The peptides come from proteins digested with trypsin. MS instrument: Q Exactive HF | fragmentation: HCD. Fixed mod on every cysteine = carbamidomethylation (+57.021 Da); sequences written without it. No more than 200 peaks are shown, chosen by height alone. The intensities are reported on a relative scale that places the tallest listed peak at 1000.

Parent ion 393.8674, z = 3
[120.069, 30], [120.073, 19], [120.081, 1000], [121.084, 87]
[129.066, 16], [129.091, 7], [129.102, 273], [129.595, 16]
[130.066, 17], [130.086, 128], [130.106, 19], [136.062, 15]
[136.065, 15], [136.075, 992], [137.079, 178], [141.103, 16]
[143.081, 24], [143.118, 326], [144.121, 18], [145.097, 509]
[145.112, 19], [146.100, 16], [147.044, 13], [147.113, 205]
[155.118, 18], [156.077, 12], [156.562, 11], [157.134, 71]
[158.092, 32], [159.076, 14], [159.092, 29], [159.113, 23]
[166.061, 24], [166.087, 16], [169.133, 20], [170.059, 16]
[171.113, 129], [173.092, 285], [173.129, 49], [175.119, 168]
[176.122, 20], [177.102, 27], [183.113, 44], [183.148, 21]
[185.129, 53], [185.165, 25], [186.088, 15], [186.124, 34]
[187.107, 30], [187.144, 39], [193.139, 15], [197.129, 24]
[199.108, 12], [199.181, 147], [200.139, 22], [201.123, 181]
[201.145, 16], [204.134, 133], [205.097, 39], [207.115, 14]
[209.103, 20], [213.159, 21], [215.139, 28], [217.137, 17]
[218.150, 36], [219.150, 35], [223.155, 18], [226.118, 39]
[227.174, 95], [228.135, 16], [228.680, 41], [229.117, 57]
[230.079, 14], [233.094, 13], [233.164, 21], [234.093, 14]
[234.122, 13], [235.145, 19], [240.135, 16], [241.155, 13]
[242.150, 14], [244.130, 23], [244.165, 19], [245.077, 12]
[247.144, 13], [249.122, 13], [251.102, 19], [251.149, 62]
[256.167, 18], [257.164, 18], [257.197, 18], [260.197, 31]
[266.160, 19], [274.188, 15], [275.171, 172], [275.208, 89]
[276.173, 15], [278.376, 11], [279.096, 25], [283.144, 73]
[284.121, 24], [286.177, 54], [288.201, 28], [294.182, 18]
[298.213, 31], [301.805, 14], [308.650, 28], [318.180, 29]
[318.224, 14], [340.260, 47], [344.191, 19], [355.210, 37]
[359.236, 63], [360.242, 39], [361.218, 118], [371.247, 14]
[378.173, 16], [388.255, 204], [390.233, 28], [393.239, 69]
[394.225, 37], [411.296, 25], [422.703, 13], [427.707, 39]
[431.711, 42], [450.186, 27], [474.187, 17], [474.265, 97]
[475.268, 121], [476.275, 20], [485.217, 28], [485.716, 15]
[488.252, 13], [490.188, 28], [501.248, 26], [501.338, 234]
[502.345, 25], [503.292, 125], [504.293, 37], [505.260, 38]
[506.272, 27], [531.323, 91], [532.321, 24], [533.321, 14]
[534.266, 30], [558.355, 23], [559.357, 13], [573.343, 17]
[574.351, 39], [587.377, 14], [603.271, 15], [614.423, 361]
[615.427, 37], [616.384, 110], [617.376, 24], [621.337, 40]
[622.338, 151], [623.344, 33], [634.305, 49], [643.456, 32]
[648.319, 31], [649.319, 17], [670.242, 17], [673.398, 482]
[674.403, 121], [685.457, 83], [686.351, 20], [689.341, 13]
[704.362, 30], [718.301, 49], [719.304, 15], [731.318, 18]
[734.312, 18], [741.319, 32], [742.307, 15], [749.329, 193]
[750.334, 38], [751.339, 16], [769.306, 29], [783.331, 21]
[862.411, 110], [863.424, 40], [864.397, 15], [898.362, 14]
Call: FGLLDEDDKK
Assignment confidence: 99%
Modified residues: none | Molecular formula: C52H82N12O19 | Calculated monoisotopic mass: 1178.5819 Da | Error: -1.3 ppm | Neutral mass: 1178.580 Da | Order not shown by the fragments: F1-G2
Fragment assignments:
120.08 → immonium F
121.08 → immonium F isotope
129.10 → y1-H2O
129.60 → y2-NH3 2+
130.09 → y1-NH3
147.11 → y1
177.10 → a2
187.11 → y3-NH3 2+
205.10 → b2
244.13 → y4-H2O 2+
257.20 → y2-H2O
275.21 → y2
308.65 → y5-H2O 2+
318.18 → b3
390.23 → y3
422.70 → y7-H2O 2+
431.71 → y7 2+
488.25 → y8 2+
505.26 → y4
634.31 → y5
731.32 → y6-H2O
749.33 → y6
750.33 → y6 isotope
751.34 → y6 2nd isotope
862.41 → y7